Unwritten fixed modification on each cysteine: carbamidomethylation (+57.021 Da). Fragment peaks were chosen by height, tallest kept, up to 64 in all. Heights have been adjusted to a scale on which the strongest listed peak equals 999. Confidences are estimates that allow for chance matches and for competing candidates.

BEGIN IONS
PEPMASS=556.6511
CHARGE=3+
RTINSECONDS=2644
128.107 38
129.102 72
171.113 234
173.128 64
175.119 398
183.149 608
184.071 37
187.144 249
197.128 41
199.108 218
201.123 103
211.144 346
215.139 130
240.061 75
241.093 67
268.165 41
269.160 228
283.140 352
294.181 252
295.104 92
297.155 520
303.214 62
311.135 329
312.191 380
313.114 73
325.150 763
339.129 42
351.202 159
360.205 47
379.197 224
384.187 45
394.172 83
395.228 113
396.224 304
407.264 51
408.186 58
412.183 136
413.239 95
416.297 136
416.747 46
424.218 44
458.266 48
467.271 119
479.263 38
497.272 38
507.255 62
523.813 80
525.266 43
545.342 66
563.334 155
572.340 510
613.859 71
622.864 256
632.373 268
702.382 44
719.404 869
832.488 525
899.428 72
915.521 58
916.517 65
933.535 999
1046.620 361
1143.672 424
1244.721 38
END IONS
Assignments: 175.119 (y1); 303.214 (y2); 416.297 (y3); 545.342 (y4); 632.373 (y5); 719.404 (y6); 360.205 (y6^2+); 832.488 (y7); 416.747 (y7^2+); 933.535 (y8); 467.271 (y8^2+); 1046.620 (y9); 523.813 (y9^2+); 1143.672 (y10); 572.340 (y10^2+); 1244.721 (y11); 622.864 (y11^2+); 325.150 (b4); 424.218 (b5); 525.266 (b6); 702.382 (y6-NH3); 351.202 (y6-H2O^2+); 915.521 (y8-H2O); 916.517 (y8-NH3); 458.266 (y8-H2O^2+); 563.334 (y10-H2O^2+); 613.859 (y11-H2O^2+); 507.255 (b6-H2O); 297.155 (a4); 396.224 (a5); 497.272 (a6); 171.113 (int(TP-CO)); 173.128 (int(VT-CO)); 183.149 (int(PL-CO)); 187.144 (int(LT-CO)); 197.128 (int(LT-H2O)); 199.108 (int(TP)); 201.123 (int(VT)); 211.144 (int(PL)); 215.139 (int(LT)); 294.181 (int(TPL-H2O)); 311.135 (int(N[Ammonia-loss]GGV)); 312.191 (int(TPL)); 413.239 (int(TPLT))
Rank 1: LN[Ammonia-loss]GGVTPLTLSSELKR
Est. probability: 70%
Measured neutral mass: 1666.931 Da

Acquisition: The sample was taken from Caulobacter vibrioides. Digestion protease: trypsin. Spectra were acquired by HCD fragmentation; the instrument was Q Exactive Plus.